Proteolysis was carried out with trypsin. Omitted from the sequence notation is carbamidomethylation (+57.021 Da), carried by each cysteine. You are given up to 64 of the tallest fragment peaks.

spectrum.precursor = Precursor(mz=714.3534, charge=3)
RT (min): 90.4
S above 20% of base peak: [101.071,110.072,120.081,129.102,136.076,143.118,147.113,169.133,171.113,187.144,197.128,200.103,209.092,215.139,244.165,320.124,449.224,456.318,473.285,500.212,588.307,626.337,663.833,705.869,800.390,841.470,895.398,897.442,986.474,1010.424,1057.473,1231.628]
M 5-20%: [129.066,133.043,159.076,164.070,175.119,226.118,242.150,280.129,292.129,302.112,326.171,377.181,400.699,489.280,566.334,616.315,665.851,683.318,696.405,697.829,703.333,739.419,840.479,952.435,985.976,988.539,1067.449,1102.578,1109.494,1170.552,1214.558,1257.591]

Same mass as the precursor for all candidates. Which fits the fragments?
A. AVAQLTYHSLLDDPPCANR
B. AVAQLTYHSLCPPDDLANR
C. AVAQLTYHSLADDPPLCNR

B, that is, AVAQLTYHSLCPPDDLANR. How many b and y ions does each candidate match? 8 for A, 15 for B and 8 for C.

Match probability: 0.99
What each peak is: y8 897.442, a2 143.118, b2 171.113, y8 2+ 449.224, y7 800.390, imm. Y 136.076, y9 1057.473, y5 588.307, imm. Q 101.071, y4 473.285, imm. H 110.072, y17 2+ iso1 986.474, y11 1257.591, b6-H2O 566.334, y1 175.119, y7 2+ 400.699, imm. C(cam) 133.043, b3 242.150, y6 703.333, y12 2+ 697.829, y17 2+ 985.976, y10 1170.552